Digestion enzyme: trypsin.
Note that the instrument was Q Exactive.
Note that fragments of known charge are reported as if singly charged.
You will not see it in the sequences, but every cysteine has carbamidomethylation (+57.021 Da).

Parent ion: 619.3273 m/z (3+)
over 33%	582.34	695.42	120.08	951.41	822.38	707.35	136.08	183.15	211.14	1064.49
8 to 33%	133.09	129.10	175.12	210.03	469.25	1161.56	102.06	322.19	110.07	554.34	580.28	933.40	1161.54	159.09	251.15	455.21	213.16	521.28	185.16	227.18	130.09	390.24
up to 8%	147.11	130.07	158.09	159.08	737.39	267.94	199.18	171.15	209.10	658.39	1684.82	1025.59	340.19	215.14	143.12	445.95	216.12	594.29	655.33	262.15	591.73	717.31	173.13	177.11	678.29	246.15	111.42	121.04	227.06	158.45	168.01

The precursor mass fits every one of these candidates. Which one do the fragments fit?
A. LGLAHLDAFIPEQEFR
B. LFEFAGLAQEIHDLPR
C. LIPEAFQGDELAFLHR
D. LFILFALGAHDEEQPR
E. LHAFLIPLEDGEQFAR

Best fit: E

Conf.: 0.99
Marked peaks: 582.34 b5 | 695.42 b6 | 120.08 imm F | 951.41 y8 | 822.38 y7 | 707.35 y6 | 183.15 internal IP-CO | 211.14 internal IP | 1064.49 y9 | 175.12 y1 | 469.25 b4 | 1161.56 y10 | 102.06 imm E | 322.19 b3 | 110.07 imm H | 554.34 a5 | 933.40 y8-H2O | 251.15 b2 | 455.21 internal PLED | 521.28 y4 | 227.18 internal LI | 158.09 y1-NH3 | 199.18 internal LI-CO | 209.10 internal HA | 246.15 y2